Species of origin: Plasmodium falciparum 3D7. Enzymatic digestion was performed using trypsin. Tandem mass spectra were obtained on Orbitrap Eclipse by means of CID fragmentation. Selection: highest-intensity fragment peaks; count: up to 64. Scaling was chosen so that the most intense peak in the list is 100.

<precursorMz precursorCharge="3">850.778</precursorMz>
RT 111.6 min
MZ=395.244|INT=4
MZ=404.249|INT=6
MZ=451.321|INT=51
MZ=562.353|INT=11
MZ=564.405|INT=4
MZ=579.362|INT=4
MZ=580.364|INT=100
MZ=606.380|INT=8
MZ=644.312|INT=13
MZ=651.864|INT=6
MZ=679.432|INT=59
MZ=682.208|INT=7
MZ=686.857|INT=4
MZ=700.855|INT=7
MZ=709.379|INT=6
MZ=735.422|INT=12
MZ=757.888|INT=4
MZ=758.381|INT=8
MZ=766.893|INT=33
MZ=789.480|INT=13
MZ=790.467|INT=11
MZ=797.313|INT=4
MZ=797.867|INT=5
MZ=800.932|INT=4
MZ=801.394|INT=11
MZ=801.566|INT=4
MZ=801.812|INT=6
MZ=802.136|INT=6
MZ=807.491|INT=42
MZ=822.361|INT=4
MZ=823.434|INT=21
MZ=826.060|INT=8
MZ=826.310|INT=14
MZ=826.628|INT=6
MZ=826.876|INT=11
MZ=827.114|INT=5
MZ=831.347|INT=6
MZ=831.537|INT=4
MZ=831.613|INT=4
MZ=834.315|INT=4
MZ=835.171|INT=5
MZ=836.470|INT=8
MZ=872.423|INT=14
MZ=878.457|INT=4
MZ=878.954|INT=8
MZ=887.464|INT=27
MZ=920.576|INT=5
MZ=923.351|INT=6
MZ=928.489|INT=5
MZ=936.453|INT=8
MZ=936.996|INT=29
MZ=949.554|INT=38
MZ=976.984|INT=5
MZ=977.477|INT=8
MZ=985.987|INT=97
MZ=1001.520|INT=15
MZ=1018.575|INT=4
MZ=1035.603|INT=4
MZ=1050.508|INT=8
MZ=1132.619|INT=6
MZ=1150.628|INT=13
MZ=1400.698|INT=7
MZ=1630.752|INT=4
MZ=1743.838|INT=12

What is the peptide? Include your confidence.
1. (+304.21)-TSIETIS(+79.97)NGIDDIQVEK(+304.21) (near certain, 99%)

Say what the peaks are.
| m/z | ion |
|---|---|
| 451.321 | y1 |
| 580.364 | y2 |
| 679.432 | y3 |
| 807.491 | y4 |
| 404.249 | y4++ |
| 920.576 | y5 |
| 1035.603 | y6 |
| 1150.628 | y7 |
| 801.394 | y11++ |
| 606.380 | b3 |
| 735.422 | b4 |
| 836.470 | b5 |
| 949.554 | b6 |
| 1400.698 | b10 |
| 1630.752 | b12 |
| 1743.838 | b13 |
| 562.353 | y2-H2O |
| 789.480 | y4-H2O |
| 790.467 | y4-NH3 |
| 395.244 | y4-H2O++ |
| 651.864 | y9-H2O++ |
| 709.379 | y10-NH3++ |
| 1018.575 | b7-H3PO4 |
| 1132.619 | b8-H3PO4 |

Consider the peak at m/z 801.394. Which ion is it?
Assignment for m/z 801.394: y11++, i.e. the last 11 residues (SNGIDDIQVEK), charge 2+.

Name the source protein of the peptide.
1-phosphatidylinositol 4-kinase (PF3D7_0509800, Q8I406), residues 1149 to 1165.

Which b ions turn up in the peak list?
b3, b4, b5, b6, b10, b12 and b13.

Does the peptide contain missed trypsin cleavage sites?
No, none.